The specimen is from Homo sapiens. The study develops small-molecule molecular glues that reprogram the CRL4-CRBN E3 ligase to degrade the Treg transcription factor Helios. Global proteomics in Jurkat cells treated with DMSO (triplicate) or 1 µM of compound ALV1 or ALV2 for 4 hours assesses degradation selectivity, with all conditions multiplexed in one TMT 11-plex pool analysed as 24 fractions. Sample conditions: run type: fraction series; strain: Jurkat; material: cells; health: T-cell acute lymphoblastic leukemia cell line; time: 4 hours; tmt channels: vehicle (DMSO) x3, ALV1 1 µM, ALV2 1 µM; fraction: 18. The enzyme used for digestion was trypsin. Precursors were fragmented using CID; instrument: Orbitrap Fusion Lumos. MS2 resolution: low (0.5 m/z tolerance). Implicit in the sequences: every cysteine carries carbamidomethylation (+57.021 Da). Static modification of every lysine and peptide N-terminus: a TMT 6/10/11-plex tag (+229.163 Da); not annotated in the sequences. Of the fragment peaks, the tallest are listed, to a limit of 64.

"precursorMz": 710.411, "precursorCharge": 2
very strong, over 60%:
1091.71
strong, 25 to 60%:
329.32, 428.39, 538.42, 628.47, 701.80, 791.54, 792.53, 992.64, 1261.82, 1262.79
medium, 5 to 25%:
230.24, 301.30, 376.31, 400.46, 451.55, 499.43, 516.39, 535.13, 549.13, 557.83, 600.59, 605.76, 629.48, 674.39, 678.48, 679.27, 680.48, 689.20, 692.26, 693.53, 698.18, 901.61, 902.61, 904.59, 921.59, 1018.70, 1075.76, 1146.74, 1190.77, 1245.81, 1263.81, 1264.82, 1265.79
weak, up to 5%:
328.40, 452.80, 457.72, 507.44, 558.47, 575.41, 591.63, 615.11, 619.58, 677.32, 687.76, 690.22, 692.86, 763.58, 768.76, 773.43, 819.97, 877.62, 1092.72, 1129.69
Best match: VVAEYLNGAVR, high, 99%
PTMs: only the fixed ones
Chemical formula: C61[13C]4H107N16[15N]O18
Theoretical neutral mass: 1418.8085 Da
Protein: Large ribosomal subunit protein mL43 (MRPL43, Q8N983)
Position in protein: 75-85
Observed mass: 1418.807 Da
Order taken from the database: none
Annotation: a1 = 301.30, b1 = 329.32, a2 = 400.46, b2 = 428.39, b3 = 499.43, y5 = 516.39, a4 = 600.59, b4 = 628.47, y6 = 629.48, precursor-18(2+) = 701.80, a5 = 763.58, b5-18 = 773.43, b5 = 791.54, y7 = 792.53, b6 = 904.59, y8 = 921.59, y9 = 992.64, b7 = 1018.70, b8 = 1075.76, y10 = 1091.71, y10+i = 1092.72, b9-17 = 1129.69, b9 = 1146.74, b10 = 1245.81